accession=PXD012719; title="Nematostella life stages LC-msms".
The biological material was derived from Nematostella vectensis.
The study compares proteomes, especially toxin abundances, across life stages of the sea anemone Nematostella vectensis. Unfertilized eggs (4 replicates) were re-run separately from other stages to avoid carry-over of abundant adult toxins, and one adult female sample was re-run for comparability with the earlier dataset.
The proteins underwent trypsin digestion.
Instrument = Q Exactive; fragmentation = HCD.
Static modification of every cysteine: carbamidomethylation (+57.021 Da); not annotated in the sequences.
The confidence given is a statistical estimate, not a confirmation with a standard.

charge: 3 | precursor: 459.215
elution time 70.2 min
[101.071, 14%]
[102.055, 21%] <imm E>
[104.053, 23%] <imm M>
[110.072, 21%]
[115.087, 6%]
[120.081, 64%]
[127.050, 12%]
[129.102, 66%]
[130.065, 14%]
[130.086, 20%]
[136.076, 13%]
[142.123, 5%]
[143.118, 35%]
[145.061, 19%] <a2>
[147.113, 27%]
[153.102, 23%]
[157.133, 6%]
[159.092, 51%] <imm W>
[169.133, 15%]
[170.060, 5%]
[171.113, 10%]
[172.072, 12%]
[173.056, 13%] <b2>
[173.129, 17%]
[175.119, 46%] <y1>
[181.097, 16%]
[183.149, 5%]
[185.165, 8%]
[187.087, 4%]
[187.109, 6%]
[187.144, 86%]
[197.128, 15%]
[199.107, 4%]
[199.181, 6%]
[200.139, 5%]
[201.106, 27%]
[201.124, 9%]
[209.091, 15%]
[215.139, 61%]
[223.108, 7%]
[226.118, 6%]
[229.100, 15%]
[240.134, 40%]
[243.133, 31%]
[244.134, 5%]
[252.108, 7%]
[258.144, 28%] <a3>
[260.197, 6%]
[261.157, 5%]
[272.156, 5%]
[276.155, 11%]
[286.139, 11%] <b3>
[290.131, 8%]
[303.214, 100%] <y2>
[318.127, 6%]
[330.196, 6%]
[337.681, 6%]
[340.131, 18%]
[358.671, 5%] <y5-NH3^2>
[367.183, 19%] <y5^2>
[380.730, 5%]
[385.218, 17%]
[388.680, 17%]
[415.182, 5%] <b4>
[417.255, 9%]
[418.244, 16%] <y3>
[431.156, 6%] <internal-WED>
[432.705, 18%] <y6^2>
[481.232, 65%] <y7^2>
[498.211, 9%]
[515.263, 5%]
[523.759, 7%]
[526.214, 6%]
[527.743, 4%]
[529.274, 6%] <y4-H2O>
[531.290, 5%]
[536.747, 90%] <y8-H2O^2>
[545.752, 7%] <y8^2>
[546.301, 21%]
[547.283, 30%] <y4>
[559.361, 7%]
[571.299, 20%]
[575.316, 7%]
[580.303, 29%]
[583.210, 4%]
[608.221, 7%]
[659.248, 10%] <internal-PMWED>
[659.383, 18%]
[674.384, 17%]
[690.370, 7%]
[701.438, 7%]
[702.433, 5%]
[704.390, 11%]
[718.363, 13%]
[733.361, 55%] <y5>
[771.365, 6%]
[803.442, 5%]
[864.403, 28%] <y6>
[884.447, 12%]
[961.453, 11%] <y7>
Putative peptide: DGIEPMWEDKR [confident]
Modified residues: none | Elemental formula: C59H90N16O20S | Calculated monoisotopic mass: 1374.6238 Da | Matched intensity: 38% | Bond coverage: 9 of 10 | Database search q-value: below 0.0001 | Measured neutral mass: 1374.623 Da